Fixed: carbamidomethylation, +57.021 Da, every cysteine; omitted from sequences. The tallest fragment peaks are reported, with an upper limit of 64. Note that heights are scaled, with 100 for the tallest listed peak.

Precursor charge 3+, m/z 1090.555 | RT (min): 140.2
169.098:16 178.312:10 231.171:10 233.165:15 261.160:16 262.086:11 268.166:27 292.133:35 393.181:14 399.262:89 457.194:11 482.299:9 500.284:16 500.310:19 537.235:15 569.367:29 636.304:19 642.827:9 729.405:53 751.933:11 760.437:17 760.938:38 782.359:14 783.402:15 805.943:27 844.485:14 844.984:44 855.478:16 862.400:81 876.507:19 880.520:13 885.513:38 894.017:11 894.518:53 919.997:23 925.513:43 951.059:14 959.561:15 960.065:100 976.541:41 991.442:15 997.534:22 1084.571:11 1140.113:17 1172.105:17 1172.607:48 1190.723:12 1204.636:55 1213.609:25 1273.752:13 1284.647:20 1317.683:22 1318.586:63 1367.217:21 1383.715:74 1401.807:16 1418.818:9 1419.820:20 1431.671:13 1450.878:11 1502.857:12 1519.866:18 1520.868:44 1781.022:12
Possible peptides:
1. RLTEPADTITDAVKVVELPTEEPEVGSTCL 99%
PTMs: only the fixed ones
Share of listed intensity explained: 42%
Backbone bonds with an ion: 16 of 29
Protein match: Kallikrein-1 (KLK1, P06870)
Protein positions: 125-154
Taxon: Homo sapiens
Measured neutral mass: 3268.643 Da
Order not shown by the fragments: R1-E4, P5-D7, T8-I9, T10-D11, K14-V15, P19-E21, P23-E24, G26-S27, C29-L30
Peak annotations: y2 +CL at 292.133, y3 +T at 393.181, y5 +GS at 537.235, y6 +V at 636.304, y8 +PE at 862.400, y9 +E at 991.442, y12 +PTE at 1318.586, y13 +L at 1431.671, b4 at 500.284, b7 +PAD at 783.402, b9 +TI at 997.534, b11 +TD at 1213.609, b12 +A at 1284.647, b12(2+) at 642.827, b13 +V at 1383.715, b15(2+) +KV at 805.943, b16(2+) +V at 855.478, b17(2+) +E at 919.997, b18(2+) +L at 976.541, b21(2+) +PTE at 1140.113, b22(2+) +E at 1204.636, b24(2+) +PE at 1317.683, b25(2+) +V at 1367.217, int PA at 169.098, int TC at 262.086, int PTEE at 457.194

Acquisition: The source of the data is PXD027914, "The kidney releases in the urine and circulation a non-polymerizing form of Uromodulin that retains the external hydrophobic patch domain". The specimen is from Homo sapiens. Recorded for this sample: method: Orbitrap Fusion Lumos, chymotrypsin digest, EThcD. The sample was digested using chymotrypsin. Method used for fragmentation: HCD.